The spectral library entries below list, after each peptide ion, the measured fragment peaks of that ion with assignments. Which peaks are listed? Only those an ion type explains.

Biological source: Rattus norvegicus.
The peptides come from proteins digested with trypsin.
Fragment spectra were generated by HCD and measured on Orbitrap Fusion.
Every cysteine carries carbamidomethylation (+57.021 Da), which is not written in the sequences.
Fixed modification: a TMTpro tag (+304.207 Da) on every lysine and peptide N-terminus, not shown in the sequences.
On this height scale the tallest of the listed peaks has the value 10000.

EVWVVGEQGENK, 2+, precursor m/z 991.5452
(159.092; 382) immonium W
(286.154; 459) int(VW)
(305.214; 3081) whole tag
(385.223; 707) int(VWV)
(406.261; 1052) a1
(434.257; 10000) b1
(451.320; 4753) y1
(505.330; 1675) a2
(533.325; 7847) b2
(548.337; 385) y2-NH3
(565.362; 2527) y2
(691.409; 1991) a3
(694.405; 727) y3
(719.404; 8374) b3
(751.426; 2903) y4
(790.479; 1519) a4
(818.472; 5381) b4
(861.475; 828) y5-H2O
(862.458; 953) y5-NH3
(879.484; 1833) y5
(889.543; 475) a5
(917.540; 3896) b5
(974.560; 665) b6
(1047.535; 347) y7-H2O
(1065.548; 4775) y7
(1075.605; 379) a7
(1103.605; 1009) b7
(1146.606; 459) y8-H2O
(1147.594; 420) y8-NH3
(1164.615; 2335) y8
(1231.663; 790) b8
(1263.685; 1282) y9
(1417.730; 772) b10
(1449.759; 1274) y10
Assignment confidence: firm, 99%

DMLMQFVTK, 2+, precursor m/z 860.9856
(120.081; 586) immonium F
(305.214; 5206) whole tag
(392.246; 1103) a1
(420.241; 6722) b1
(451.320; 10000) y1
(523.287; 943) a2
(551.281; 4880) b2
(552.367; 4577) y2
(636.371; 1397) a3
(651.436; 2782) y3
(664.365; 5046) b3
(795.406; 3084) b4
(798.505; 1465) y4
(895.468; 633) a5
(923.465; 2740) b5
(926.563; 673) y5
(1057.602; 789) y6
(1070.533; 1489) b6
(1169.600; 861) b7
Assignment confidence: firm, 99%

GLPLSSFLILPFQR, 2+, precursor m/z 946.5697
(120.081; 1068) immonium F
(175.119; 3378) y1
(286.151; 999) y2-NH3
(305.215; 1149) whole tag
(362.236; 7189) b1
(447.326; 3991) a2
(475.320; 10000) b2
(530.271; 1887) y4-NH3
(547.298; 3799) y4
(645.362; 983) int(PLSSFL)
(657.461; 1429) a4
(660.383; 2335) y5
(685.457; 1293) b4
(841.508; 1317) b6-H2O
(1006.587; 1345) b7
(1119.672; 2326) b8
(1207.683; 2988) y10
(1417.819; 5558) y12
Assignment confidence: firm, 99%